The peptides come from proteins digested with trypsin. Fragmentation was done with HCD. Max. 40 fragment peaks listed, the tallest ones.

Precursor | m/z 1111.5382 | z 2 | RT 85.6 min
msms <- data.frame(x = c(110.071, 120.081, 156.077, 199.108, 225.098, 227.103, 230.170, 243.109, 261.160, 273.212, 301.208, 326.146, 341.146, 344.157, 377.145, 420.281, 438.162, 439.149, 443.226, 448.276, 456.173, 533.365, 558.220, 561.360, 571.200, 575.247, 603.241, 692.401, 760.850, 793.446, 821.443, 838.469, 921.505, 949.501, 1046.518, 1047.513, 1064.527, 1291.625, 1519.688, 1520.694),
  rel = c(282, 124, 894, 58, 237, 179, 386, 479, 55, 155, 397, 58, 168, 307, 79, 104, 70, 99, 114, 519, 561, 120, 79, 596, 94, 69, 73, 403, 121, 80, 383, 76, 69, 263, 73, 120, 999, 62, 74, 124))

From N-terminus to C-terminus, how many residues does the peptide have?
17 amino acid residues.

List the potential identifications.
(tmt)-AFLMEQDPENDFLVTSH
Certainty: 0.99

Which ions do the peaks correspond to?
156.08 [y_1+] | 243.11 [y_2+] | 344.16 [y_3+] | 443.23 [y_4+] | 301.21 [b_1+] | 448.28 [b_2+] | 561.36 [b_3+] | 692.40 [b_4+] | 821.44 [b_5+] | 949.50 [b_6+] | 1064.53 [b_7+] | 1519.69 [b_11+] | 225.10 [y_2-H2O+] | 326.15 [y_3-H2O+] | 1046.52 [b_7-H2O+] | 273.21 [a_1+] | 420.28 [a_2+] | 533.37 [a_3+] | 793.45 [a_5+] | 921.51 [a_6+] | 199.11 [internal PE-CO] | 227.10 [internal PE] | 261.16 [internal FL] | 341.15 [internal QDP] | 377.15 [internal NDF] | 456.17 [internal DPEN] | 603.24 [internal PENDF] | 110.07 [H immonium] | 120.08 [F immonium] | 230.17 [intact tag] | 1520.69 [b_11+ 13C]

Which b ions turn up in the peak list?
b1, b2, b3, b4, b5, b6, b7 and b11.

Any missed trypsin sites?
There are none.

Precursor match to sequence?
Calc. m/z 1111.5355, error +2.4 ppm.

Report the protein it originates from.
Lon protease homolog, mitochondrial (Lonp1, Q8CGK3, Mus musculus), residues 812 to 828.